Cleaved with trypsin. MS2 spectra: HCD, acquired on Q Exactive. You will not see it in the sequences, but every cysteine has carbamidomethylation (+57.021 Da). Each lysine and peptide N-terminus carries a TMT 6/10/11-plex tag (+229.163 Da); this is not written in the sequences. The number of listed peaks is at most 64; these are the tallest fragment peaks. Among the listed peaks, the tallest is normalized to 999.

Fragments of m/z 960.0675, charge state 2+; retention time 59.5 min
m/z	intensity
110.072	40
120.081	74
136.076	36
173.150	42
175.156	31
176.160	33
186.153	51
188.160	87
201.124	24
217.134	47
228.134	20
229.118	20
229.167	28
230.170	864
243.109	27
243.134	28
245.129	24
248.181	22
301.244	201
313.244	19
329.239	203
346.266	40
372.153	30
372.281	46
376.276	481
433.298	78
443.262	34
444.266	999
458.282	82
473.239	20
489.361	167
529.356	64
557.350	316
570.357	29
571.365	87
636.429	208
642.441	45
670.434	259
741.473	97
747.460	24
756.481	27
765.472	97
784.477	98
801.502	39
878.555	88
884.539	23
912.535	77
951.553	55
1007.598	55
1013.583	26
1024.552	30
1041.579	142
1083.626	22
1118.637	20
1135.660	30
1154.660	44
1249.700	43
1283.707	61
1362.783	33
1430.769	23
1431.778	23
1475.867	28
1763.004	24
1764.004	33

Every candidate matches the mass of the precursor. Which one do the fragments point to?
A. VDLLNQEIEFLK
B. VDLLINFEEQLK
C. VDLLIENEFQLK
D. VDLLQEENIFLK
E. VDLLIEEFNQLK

Best fit: A
Series b and y, matched ions: 20 for A, 10 for B, 10 for C, 12 for D and 10 for E.

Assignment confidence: 0.99
Fragment ions:
b2: 444.266
whole tag: 230.170
y1: 376.276
b3: 557.350
b4: 670.434
y3: 636.429
b1: 329.239
a1: 301.244
y2: 489.361
b7: 1041.579
b5: 784.477
y4: 765.472
y5: 878.555
b6: 912.535
imm F: 120.081
a3: 529.356
b9: 1283.707
y6: 1007.598
p-17(2+): 951.553
a4: 642.441
b8: 1154.660
y8: 1249.700
y9: 1362.783
b7-17: 1024.552
int. NQE: 372.153
y7: 1135.660
y10: 1475.867
int. EI: 243.134
int. NQ: 243.109
a5: 756.481
a7: 1013.583
int. DL-28: 201.124
y4-18: 747.460
b10+i: 1431.778
a6: 884.539
b10: 1430.769
int. DL: 229.118
int. LN: 228.134
y7-17: 1118.637